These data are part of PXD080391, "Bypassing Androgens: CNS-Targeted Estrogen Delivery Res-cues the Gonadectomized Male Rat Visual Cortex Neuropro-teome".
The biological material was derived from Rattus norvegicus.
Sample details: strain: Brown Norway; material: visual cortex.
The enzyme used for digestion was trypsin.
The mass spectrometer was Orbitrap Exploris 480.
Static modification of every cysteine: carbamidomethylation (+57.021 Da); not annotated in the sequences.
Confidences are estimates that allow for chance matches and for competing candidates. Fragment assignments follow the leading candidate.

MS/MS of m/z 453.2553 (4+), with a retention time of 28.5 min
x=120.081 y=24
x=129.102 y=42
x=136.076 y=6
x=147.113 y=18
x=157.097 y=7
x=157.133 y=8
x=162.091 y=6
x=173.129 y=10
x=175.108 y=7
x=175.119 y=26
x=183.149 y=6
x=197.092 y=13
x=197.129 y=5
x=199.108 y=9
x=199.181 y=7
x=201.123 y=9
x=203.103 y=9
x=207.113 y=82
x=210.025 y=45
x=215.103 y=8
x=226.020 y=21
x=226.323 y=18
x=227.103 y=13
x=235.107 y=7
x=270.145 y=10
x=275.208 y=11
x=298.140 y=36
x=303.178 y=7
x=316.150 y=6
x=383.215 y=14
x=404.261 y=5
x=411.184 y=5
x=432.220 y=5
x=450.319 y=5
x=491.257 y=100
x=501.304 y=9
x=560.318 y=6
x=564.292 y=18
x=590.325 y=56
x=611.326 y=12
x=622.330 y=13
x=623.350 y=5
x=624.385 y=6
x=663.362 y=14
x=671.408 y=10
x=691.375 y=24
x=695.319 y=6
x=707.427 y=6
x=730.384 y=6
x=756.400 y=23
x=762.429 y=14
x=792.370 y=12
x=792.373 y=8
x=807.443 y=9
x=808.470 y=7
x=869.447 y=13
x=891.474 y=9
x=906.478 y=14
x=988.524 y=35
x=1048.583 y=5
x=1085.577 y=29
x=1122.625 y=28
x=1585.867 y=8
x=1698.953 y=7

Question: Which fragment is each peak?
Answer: 175.119 (y1+ +R), 404.261 (y3+ +TK), 564.292 (y4+ +C), 663.362 (y5+ +V), 762.429 (y6+ +V), 891.474 (y7+ +E), 988.524 (y8+ +P), 1085.577 (y9+ +P), 624.385 (b5+), 1048.583 (b9+), 707.427 (b6-H2O+)

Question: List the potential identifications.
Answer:
1. KRPLETPPEVVCTKR [high]

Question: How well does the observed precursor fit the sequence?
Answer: Against the calculated m/z of 453.2555, the error is -0.5 ppm.